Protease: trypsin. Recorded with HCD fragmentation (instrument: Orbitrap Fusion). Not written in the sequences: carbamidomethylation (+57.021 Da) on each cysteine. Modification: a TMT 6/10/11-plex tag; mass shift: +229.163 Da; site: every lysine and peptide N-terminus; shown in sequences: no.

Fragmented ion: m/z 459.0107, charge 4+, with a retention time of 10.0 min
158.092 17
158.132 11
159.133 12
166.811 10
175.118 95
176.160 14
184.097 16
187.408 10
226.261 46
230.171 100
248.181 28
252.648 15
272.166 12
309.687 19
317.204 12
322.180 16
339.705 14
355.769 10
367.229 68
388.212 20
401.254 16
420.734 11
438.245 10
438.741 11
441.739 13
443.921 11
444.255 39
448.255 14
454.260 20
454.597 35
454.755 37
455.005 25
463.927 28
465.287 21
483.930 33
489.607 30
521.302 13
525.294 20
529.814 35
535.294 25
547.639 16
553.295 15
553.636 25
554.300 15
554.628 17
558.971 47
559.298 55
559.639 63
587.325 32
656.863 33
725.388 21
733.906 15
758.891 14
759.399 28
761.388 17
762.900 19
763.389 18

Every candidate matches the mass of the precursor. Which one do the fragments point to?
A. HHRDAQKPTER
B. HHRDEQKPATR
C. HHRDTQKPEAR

Answer: B (HHRDEQKPATR).

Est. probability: 0.99
Marked peaks: y1-NH3 158.09, y1 175.12, intact tag 230.17, b2^2+ 252.65, b3-NH3^2+ 322.18, b1 367.23, b4^2+ 388.21, y5^2+ 401.25, y9^3+ 443.92, y4 444.26, precursor-NH3^4+ 454.76, precursor-NH3^4+ iso1 455.01, b7^3+ 463.93, y6^2+ 465.29, y10^3+ 489.61, y7-NH3^2+ 521.30, y7^2+ 529.81, b10^3+ 553.64, y8^2+ 587.33, y9-NH3^2+ 656.86, y10-NH3^2+ 725.39, y10^2+ 733.91